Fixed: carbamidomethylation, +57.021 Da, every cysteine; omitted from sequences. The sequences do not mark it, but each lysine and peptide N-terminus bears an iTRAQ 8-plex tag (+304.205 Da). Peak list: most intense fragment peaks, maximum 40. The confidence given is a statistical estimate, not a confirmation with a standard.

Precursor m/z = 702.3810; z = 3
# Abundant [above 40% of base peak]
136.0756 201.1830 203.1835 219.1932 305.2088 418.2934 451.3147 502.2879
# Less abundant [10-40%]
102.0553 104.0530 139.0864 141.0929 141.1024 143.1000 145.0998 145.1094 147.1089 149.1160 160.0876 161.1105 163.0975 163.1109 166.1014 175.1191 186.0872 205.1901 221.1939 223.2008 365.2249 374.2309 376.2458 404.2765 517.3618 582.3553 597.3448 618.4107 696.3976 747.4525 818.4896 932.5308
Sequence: IVTEANAAFGMNMK - 99%
PTMs: only the fixed ones
Calculated mass: 2104.1270 Da
Precursor mass error: -2.8 ppm
Backbone bonds with an ion: 9 of 13
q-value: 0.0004
Protein match: heme oxygenase (biliverdin-producing) (ho1, B0JUC7)
Position in protein: 188-201
Species: Microcystis aeruginosa
Residues whose order the peaks leave open: A7-M11
Peak identities:
102.0553,immonium E
104.0530,immonium M
305.2088,whole tag
418.2934,b1
451.3147,y1
517.3618,b2
582.3553,y2
618.4107,b3
696.3976,y3
747.4525,b4
818.4896,b5
932.5308,b6

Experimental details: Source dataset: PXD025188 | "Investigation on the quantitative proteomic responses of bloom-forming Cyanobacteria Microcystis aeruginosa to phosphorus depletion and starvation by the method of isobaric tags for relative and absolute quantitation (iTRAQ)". Sample species: Microcystis aeruginosa. Experimental condition: strain: FACHB-905; material: cells; medium: BG-11 with varied phosphorus; time: 7 days; mixed conditions: phosphorus 5.4 mg/L (2 replicates), 0.054 mg/L (3 replicates), 0 mg/L (3 replicates); fraction: SCX fraction 5. Peptides were produced with trypsin as the protease. Spectra from Q Exactive HF, fragmentation method HCD.